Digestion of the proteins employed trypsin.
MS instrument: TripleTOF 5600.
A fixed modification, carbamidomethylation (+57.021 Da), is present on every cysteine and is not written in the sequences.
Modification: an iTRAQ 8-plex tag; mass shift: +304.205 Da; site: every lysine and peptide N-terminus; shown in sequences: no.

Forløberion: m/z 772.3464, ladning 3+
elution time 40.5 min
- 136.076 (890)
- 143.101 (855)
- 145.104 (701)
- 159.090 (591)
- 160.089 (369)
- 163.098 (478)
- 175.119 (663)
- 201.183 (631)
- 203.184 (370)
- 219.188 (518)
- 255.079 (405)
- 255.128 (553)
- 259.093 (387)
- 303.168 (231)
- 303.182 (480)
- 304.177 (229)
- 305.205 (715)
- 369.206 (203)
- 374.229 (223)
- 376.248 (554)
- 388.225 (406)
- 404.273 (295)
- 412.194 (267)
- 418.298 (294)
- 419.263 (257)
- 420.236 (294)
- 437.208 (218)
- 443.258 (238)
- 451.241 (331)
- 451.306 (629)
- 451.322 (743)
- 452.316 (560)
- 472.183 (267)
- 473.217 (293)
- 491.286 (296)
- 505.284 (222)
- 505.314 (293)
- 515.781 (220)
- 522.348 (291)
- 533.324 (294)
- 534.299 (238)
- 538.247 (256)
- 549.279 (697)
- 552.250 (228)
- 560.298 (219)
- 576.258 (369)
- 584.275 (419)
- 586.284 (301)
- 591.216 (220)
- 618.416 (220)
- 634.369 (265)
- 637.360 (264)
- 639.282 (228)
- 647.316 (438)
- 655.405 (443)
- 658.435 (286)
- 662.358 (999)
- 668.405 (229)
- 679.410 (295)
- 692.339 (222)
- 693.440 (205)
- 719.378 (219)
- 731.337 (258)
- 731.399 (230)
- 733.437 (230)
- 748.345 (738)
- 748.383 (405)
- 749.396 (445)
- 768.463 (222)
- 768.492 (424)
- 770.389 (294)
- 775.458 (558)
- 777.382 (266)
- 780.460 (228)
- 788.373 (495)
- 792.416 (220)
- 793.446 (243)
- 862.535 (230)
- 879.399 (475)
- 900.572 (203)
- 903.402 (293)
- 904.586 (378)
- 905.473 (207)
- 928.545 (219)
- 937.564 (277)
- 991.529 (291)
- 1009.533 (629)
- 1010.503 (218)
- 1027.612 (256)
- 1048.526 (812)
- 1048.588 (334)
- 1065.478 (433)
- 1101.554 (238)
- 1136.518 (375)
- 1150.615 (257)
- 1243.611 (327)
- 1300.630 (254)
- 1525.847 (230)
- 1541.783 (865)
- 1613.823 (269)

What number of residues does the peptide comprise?
Peptide length = 19 residues.

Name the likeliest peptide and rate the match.
DELLESGMADAMTASADQR, high, 99%

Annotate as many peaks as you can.
175.119 -> y1, 303.182 -> y2, 420.236 -> b1, 549.279 -> b2, 634.369 -> a3, 647.316 -> y6, 662.358 -> b3, 731.337 -> y7-NH3, 748.345 -> y7, 775.458 -> b4, 879.399 -> y8, 991.529 -> b6, 1048.526 -> b7, 1065.478 -> y10, 1136.518 -> y11